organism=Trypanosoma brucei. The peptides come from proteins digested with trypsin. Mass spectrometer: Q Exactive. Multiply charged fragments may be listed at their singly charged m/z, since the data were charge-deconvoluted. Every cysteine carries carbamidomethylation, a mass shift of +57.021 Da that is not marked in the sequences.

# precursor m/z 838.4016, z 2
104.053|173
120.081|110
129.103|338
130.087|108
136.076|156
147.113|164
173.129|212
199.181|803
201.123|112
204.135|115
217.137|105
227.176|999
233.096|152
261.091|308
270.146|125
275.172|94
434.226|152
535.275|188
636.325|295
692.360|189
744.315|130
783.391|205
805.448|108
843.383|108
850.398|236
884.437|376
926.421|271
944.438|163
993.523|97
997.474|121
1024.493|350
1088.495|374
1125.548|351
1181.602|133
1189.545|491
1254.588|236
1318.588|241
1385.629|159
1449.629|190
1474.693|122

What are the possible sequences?
1. ILMETGM(+15.99)TFTTSAEK (secure, 99%)

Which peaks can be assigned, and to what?
147.113: y1 | 434.226: y4 | 535.275: y5 | 636.325: y6 | 783.391: y7 | 884.437: y8 | 1088.495: y10 | 1189.545: y11 | 1318.588: y12 | 1449.629: y13 | 227.176: b2 | 129.103: y1-18 | 130.087: y1-17 | 1024.493: y10-64 | 1125.548: y11-64 | 1254.588: y12-64 | 1385.629: y13-64 | 199.181: a2 | 233.096: ME-28 internal | 261.091: ME internal | 104.053: imm M | 120.081: imm F

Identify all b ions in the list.
b2.